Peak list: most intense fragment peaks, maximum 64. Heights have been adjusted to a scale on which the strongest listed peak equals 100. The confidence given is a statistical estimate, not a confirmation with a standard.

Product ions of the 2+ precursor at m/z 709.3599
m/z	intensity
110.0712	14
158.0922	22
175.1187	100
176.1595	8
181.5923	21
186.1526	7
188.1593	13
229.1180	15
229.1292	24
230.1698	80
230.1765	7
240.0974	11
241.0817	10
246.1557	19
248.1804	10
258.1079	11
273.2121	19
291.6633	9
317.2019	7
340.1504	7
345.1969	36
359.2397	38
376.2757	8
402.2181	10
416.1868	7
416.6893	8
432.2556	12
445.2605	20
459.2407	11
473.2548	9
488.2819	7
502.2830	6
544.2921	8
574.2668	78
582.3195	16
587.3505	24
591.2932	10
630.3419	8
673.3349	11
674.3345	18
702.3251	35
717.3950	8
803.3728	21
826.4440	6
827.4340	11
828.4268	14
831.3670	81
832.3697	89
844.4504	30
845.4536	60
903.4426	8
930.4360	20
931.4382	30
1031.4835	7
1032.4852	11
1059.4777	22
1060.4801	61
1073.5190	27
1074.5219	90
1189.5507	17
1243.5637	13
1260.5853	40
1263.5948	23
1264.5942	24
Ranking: {"[+229.1629]-DGGN[+0.9840]QEVEIAR": "99%"}
Mods: a TMT 6/10/11-plex tag on the N-terminus and deamidation on N4; Error: +0.3 ppm; Backbone bonds with an ion: 10 of 10; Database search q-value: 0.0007; Neutral mass: 1416.705 Da
Peak annotations: y1 = 175.12; y2 = 246.16; y3 = 359.24; y4 = 488.28; y5 = 587.35; y7 = 844.45; y10 = 1073.52; b1 = 345.20; b2 = 402.22; b3 = 459.24; b4 = 574.27; b5 = 702.33; b6 = 831.37; b7 = 930.44; b8 = 1059.48; y1-NH3 = 158.09; y2-NH3 = 229.13; y7-H2O = 826.44; a1 = 317.20; a5 = 674.33; a6 = 803.37; a8 = 1031.48; EV internal = 229.12; QE-H2O internal = 240.10; QE internal = 258.11; whole tag = 230.17

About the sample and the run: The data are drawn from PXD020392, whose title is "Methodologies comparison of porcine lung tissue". Species of origin: Sus scrofa domesticus. Sample details: material: lung tissue; tmt mix: control and hydrogen sulfide inhalation lung samples; fraction: fraction 4. Cleaved with trypsin. The fragmentation method was HCD, and the measurements were made on Orbitrap Fusion Lumos.